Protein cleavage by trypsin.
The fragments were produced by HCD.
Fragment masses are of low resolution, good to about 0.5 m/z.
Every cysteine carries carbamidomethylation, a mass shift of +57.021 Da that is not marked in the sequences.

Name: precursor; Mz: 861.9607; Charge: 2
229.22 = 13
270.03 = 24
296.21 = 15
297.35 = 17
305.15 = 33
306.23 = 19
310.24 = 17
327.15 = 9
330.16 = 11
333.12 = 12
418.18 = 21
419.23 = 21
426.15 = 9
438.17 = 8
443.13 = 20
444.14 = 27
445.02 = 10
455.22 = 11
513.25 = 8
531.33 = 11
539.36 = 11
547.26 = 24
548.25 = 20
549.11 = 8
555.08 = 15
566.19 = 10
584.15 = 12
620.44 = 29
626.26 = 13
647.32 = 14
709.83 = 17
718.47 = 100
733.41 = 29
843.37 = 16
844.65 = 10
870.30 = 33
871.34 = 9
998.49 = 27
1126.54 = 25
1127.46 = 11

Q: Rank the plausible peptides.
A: STVPVLQQHGETITGR
ID confidence: near certain

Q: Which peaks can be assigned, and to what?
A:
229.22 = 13 unknown
270.03 = 24 b3-H2O
296.21 = 15 unknown
297.35 = 17 unknown
305.15 = 33 unknown
306.23 = 19 unknown
310.24 = 17 unknown
327.15 = 9 unknown
330.16 = 11 unknown
333.12 = 12 y3
418.18 = 21 unknown
419.23 = 21 unknown
426.15 = 9 unknown
438.17 = 8 unknown
443.13 = 20 unknown
444.14 = 27 unknown
445.02 = 10 unknown
455.22 = 11 unknown
513.25 = 8 unknown
531.33 = 11 unknown
539.36 = 11 unknown
547.26 = 24 y5
548.25 = 20 unknown
549.11 = 8 unknown
555.08 = 15 unknown
566.19 = 10 unknown
584.15 = 12 unknown
620.44 = 29 y11^2
626.26 = 13 unknown
647.32 = 14 unknown
709.83 = 17 unknown
718.47 = 100 y13^2
733.41 = 29 y7
843.37 = 16 unknown
844.65 = 10 unknown
870.30 = 33 y8
871.34 = 9 y8 M+1
998.49 = 27 y9
1126.54 = 25 y10
1127.46 = 11 y10 M+1

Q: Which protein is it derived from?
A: Flavohemoprotein (hmp, P49852), residues 12 to 27.

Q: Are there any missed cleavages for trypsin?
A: It has none.